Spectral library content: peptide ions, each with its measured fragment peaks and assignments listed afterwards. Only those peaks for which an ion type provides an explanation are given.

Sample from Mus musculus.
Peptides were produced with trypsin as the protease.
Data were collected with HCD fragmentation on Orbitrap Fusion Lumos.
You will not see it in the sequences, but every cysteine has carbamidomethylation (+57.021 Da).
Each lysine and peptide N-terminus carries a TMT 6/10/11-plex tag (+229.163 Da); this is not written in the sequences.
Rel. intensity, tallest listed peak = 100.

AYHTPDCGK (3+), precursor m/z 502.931
	185.0919 = 13 <PD-CO internal>
	213.0870 = 16 <PD internal>
	230.1701 = 46 <whole tag>
	273.2125 = 10 <a1>
	297.1681 = 4 <y3++>
	301.1686 = 16 <b3++>
	301.2074 = 45 <b1>
	342.6874 = 4 <b4-H2O++>
	351.6925 = 11 <b4++>
	373.1175 = 3 <PDC internal>
	376.2760 = 24 <y1>
	403.2076 = 9 <y5++>
	433.2974 = 45 <y2>
	436.2758 = 18 <a2>
	448.7273 = 6 <b6-H2O++>
	464.2708 = 100 <b2>
	573.3348 = 22 <a3>
	593.3280 = 59 <y3>
	601.3297 = 39 <b3>
	674.3824 = 5 <a4>
	684.3669 = 3 <b4-H2O>
	690.3456 = 4 <y4-H2O>
	702.3774 = 5 <b4>
	708.3549 = 56 <y4>
	805.4073 = 38 <y5>
	806.4104 = 38 <y5 M+1>
Probability correct: 99%